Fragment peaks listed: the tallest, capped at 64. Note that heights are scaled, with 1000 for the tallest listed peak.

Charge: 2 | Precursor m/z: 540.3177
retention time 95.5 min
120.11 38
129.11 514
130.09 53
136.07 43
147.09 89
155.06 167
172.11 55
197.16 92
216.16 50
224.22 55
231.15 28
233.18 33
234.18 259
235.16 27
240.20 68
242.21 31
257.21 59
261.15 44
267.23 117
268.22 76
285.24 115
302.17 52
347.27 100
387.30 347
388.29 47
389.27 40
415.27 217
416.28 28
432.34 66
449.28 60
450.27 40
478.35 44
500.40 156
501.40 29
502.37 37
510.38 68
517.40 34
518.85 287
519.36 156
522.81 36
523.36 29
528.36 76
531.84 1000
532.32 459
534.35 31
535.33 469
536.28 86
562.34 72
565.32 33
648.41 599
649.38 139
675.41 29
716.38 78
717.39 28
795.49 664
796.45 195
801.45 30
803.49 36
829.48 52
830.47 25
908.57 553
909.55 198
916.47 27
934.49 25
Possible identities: {"(+43.01)-KLFIGMISK": "80%", "K(+43.01)LFIGMISK": "10%"}
From protein: CUGBP Elav-like family member 1 (CELF1, Q92879)
Protein's organism: Homo sapiens
Marked peaks for the leading candidate: y1+ (147.09) | y2+ (234.18) | y3+ (347.27) | y4+ (478.35) | y5+ (535.33) | y6+ (648.41) | y7+ (795.49) | y8+ (908.57) | b1+ (172.11) | b2+ (285.24) | b3+ (432.34) | y1-H2O+ (129.11) | y2-H2O+ (216.16) | b2-H2O+ (267.23) | b3-NH3+ (415.27) | b4-NH3+ (528.36) | b6-NH3+ (716.38) | b7-NH3+ (829.48) | b8-NH3+ (916.47) | a2+ (257.21) | imm. F (120.11) | b3-NH3+ isotope (416.28) | y5+ isotope (536.28) | y6+ isotope (649.38) | b6-NH3+ isotope (717.39) | y7+ isotope (796.45) | b7-NH3+ isotope (830.47) | y8+ isotope (909.55)

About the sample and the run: Taxon: Homo sapiens. Digestion enzyme: trypsin. The fragmentation method was HCD, and the measurements were made on Orbitrap Fusion Lumos. Low-resolution MS/MS; allow 0.5 m/z on fragment masses.